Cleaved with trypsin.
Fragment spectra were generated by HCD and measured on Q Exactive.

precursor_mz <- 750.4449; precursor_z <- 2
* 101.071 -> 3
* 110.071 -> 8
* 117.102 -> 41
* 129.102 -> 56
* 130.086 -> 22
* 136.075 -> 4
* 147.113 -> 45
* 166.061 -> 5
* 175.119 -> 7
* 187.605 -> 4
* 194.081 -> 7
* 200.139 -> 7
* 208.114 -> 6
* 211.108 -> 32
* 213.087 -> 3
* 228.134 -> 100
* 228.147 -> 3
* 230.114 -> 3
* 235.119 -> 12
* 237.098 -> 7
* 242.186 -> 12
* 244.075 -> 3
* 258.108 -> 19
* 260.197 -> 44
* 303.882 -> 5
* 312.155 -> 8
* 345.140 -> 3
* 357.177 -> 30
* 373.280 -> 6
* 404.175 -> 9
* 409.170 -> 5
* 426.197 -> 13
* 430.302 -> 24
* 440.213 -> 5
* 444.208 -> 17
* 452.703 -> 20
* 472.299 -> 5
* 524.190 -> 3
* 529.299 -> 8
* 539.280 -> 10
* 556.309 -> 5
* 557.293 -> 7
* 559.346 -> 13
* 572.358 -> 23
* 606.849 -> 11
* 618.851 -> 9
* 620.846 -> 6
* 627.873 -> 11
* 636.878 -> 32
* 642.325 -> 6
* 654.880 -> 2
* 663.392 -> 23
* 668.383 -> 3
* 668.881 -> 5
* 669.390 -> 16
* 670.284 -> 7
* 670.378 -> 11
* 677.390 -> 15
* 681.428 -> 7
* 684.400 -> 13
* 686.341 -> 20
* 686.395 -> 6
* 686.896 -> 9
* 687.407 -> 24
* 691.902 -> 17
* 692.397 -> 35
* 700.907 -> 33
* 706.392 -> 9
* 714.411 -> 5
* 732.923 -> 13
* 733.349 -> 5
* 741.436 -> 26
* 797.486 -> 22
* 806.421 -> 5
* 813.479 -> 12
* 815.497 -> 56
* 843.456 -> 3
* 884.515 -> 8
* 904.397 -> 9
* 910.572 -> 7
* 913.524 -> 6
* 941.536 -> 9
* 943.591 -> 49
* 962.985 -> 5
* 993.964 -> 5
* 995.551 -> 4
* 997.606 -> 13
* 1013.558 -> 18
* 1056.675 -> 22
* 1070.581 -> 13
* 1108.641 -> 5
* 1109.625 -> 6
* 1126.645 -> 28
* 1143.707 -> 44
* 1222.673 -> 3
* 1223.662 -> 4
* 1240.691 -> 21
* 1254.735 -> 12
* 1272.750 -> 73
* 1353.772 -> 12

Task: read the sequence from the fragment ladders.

The precursor is at m/z 750.4449, its charge is 2+, and its neutral mass is 1498.875 Da.

y ladder (C-terminus first), start = water + proton (19.018):
y1 147.113: +128.095 = K
y2 260.197: +113.084 = L/I
y3 373.280: +113.083 = L/I
y4 430.302: +57.022 = G
y5 559.346: +129.044 = E
y6 687.407: +128.061 = Q
y7 815.497: +128.090 = K
y8 943.591: +128.094 = K
y9 1056.675: +113.084 = L/I
y10 1143.707: +87.032 = S
y11 1272.750: +129.043 = E
Gap from the last y ion to MH+: 227.13 = a gap consistent with A + R, or L/I + N, or Q + V

In the b series, reading runs from the N-terminus and begins at a proton (1.007):
b2 228.134: +227.127 = a gap consistent with A + R, or L/I + N, or Q + V
b3 357.177: +129.043 = E
b4 444.208: +87.031 = S
b5 557.293: +113.085 = L/I
b7 813.479: +256.186 = a gap consistent with K + K
b8 941.536: +128.057 = Q
b9 1070.581: +129.045 = E
b11 1240.691: +170.110 = a gap consistent with A + V, or G + L/I
b12 1353.772: +113.081 = L/I
The last b ion falls 128.10 short of MH+ minus water, which corresponds to K

That gives [gap 227.127]ESLKKQEGLLK; these steps do not settle the rest. L = Leu or Ile.

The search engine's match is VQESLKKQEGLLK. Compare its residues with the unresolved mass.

227.127: VQ, 227.127 by calculation
Its calculated mass is 1498.872 Da, and the precursor gives 1498.875.

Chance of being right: 0.99
Fragment assignments:
ion	m/z
imm(Q)	101.071
y1-18	129.102
y1-17	130.086
y1	147.113
a2	200.139
b2-17	211.108
b2	228.134
internal-QE-28	230.114
y2-18	242.186
internal-QE	258.108
y2	260.197
internal-QES	345.140
b3	357.177
y3	373.280
b4-18	426.197
y4	430.302
b4	444.208
y8(2+)	472.299
a5	529.299
b5-18	539.280
b5	557.293
y5	559.346
y10(2+)	572.358
b11(2+)	620.846
y11-18(2+)	627.873
y11(2+)	636.878
b12-18(2+)	668.383
b12-17(2+)	668.881
y6-18	669.390
y6-17	670.378
b12(2+)	677.390
y6	687.407
y12-18(2+)	691.902
y12-17(2+)	692.397
y12(2+)	700.907
prec-18(2+)	741.436
y7-18	797.486
b7	813.479
y7	815.497
b8	941.536
y8	943.591
y9	1056.675
b9	1070.581
y10	1143.707
b11-18	1222.673
b11-17	1223.662
b11	1240.691
y11-18	1254.735
y11	1272.750
b12	1353.772